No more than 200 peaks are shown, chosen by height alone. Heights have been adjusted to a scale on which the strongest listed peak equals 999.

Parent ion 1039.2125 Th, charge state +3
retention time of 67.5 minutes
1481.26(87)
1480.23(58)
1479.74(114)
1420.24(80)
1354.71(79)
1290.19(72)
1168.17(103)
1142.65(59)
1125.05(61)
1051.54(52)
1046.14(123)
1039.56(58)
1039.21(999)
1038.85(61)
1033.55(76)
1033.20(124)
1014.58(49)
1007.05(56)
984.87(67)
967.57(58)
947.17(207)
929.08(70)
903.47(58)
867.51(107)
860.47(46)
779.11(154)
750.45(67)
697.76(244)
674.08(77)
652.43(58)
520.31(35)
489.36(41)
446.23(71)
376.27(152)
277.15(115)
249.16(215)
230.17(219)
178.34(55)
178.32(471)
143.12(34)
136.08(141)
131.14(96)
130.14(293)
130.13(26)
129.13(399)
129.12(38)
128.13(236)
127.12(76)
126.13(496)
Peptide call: YLMEEDEDAYK(+229.16)K(+229.16)QFSQYIK(+229.16)
Confidence: 99%
Calculated monoisotopic mass: 3114.6192 Da; Precursor error: -1.1 ppm; Explained intensity: 72%; Protein's organism: Homo sapiens
Annotation: 126.13 reporter ion; 127.12 reporter ion; 128.13 reporter ion; 129.13 reporter ion; 130.13 reporter ion; 130.14 reporter ion; 131.14 reporter ion; 136.08 immonium Y; 230.17 whole tag; 249.16 a2; 277.15 b2; 376.27 y1; 489.36 y2; 652.43 y3; 750.45 y8(2+); 867.51 y5; 929.08 y9(2+); 947.17 y17(3+); 1014.58 y6; 1033.20 precursor-18(3+); 1039.21 precursor(3+); 1046.14 y11(2+); 1051.54 b13(2+); 1125.05 b14(2+); 1142.65 y7; 1168.17 y13(2+); 1290.19 y15(2+); 1354.71 y16(2+); 1420.24 y17(2+)

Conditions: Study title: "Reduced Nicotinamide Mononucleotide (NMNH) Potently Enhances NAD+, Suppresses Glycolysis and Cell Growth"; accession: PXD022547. Source species: Homo sapiens. Sample details: material: cultured cells. Protease: trypsin. Setup: Orbitrap Fusion Lumos, HCD.